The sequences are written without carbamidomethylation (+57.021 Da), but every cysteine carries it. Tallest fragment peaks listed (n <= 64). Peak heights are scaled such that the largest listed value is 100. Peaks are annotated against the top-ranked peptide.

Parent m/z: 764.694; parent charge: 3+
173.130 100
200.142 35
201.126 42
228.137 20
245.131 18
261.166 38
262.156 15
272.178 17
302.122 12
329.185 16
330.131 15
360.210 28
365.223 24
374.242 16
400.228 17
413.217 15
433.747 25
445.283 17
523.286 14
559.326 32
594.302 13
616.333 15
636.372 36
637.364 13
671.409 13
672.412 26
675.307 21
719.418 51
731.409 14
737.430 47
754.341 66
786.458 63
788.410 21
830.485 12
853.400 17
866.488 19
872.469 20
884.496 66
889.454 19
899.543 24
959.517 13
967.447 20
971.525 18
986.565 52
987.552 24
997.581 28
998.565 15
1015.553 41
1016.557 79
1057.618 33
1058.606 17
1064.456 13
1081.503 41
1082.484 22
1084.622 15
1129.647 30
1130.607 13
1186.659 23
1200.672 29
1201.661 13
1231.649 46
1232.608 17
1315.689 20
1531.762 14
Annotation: 262.156 -> y_2, 594.302 -> y_5, 754.341 -> y_6, 853.400 -> y_7, 967.447 -> y_8, 1081.503 -> y_9, 245.131 -> y_2-NH3, 1064.456 -> y_9-NH3, 302.122 -> b_3-H2O
Proposed sequence: STMPFLFCNINNVCNFASR
Estimated probability: 90%
Share of listed intensity explained: 12%
Cleavages seen: 6 of 18
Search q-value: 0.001
Source protein: Collagen alpha-1(IV) chain (COL4A1, P02462)
Position in protein: 1498-1516
Taxon: Homo sapiens
Observed mass: 2291.060 Da
Cleavage: one end was not made by the enzyme
Order not shown by the fragments: S1-I10, N15-A17, S18-R19

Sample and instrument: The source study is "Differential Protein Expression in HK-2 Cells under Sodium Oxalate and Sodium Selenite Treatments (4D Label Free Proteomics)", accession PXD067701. The sample was sourced from Homo sapiens. Conditions of this sample: strain: HK-2; material: cells. Proteolysis: trypsin. Data were collected with HCD fragmentation on Q Exactive.